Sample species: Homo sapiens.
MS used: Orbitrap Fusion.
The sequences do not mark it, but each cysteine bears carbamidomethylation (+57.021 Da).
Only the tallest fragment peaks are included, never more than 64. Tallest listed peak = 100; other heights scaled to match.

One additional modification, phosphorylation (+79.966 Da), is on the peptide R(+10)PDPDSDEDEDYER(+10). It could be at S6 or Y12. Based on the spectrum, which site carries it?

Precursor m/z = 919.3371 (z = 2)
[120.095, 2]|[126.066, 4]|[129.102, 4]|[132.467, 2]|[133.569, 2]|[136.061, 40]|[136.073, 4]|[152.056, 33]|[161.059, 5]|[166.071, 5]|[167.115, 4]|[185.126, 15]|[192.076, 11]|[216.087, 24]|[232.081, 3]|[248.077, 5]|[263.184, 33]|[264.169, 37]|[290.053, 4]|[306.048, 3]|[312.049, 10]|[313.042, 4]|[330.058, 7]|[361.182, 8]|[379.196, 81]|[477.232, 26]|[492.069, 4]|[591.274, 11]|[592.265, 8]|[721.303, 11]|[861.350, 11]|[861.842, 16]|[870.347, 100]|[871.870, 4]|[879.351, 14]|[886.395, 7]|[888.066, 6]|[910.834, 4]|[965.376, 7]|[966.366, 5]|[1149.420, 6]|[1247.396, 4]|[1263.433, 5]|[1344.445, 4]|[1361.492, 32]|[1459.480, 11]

Compatible with y3 at 477.232, y4 at 592.265 and y5 at 721.303: S6. Not compatible: Y12. It sits on S6: R(+10)PDPDS(ph)DEDEDYER(+10).

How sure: high
Labelled peaks:
parent-H3PO4++	870.347
b3	379.196
b2	264.169
y3	477.232
y1	185.126
y5	721.303
b5	591.274
y11	1459.480
b3-H2O	361.182
y4	592.265
y7	965.376
y9-H3PO4	1149.420
y7 13C	966.366
y9	1247.396
parent-NH3++	910.834
y1-H2O	167.115
Y immonium	136.073